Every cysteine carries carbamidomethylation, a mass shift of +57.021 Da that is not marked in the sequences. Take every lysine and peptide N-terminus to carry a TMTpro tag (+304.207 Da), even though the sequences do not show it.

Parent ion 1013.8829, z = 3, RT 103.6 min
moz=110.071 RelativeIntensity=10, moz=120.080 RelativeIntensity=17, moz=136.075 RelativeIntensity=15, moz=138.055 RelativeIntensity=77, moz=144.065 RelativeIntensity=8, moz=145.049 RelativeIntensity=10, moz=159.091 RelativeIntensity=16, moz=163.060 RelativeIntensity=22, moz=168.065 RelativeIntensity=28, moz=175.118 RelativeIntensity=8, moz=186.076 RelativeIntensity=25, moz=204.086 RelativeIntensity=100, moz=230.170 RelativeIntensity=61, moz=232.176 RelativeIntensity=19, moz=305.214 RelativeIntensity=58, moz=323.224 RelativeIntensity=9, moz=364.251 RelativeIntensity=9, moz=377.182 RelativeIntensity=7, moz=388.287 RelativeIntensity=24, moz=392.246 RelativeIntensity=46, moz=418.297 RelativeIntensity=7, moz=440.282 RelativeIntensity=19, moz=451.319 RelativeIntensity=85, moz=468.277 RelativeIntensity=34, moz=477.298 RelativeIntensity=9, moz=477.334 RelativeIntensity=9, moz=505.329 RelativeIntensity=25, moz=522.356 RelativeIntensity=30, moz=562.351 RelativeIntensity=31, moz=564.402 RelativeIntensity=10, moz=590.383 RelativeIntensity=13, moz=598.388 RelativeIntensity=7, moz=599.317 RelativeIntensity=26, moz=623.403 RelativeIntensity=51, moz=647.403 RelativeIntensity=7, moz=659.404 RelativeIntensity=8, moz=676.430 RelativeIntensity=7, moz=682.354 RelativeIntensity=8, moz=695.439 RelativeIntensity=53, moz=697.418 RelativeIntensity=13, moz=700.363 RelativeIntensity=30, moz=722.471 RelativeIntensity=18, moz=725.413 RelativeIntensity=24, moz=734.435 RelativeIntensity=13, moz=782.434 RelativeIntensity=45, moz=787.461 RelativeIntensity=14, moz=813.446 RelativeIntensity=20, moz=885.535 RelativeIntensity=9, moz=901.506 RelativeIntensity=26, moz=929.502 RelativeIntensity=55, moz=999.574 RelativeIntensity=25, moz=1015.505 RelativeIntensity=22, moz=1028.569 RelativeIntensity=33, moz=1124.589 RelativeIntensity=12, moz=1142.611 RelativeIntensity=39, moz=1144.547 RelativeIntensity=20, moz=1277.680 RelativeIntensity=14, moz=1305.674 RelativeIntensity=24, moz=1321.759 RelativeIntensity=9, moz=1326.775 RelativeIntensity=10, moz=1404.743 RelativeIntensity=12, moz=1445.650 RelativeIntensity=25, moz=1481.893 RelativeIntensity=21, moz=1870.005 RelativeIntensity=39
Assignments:
y1 451.319
cleaved tag 305.214
y3 695.439
b1 468.277
b3 700.363
b2 599.317
b9 1445.650
b6 1015.505
y7 1481.893
b7 1144.547
b4 813.446
a1 440.282
imm(F) 120.080
imm(W) 159.091
imm(Y) 136.075
internal-PEKQ 787.461
y16-18^2+ 1277.680
b3-18 682.354
internal-PEK 659.404
y2 598.388
Proposed peptide: YMTISDEWDIPEKQPFK 99%
Modifications: only the fixed ones | Chemical formula: C122[13C]21H218N24[15N]6O39S | Calculated mass: 3038.6245 Da | Protein's organism: Mus musculus | Neutral mass: 3038.627 Da

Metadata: The sample was taken from Mus musculus. The sample: material: chondrocytes; extract: total protein (unenriched); fraction: 09. The sample was digested using trypsin. Analysis was carried out on Orbitrap Fusion Lumos.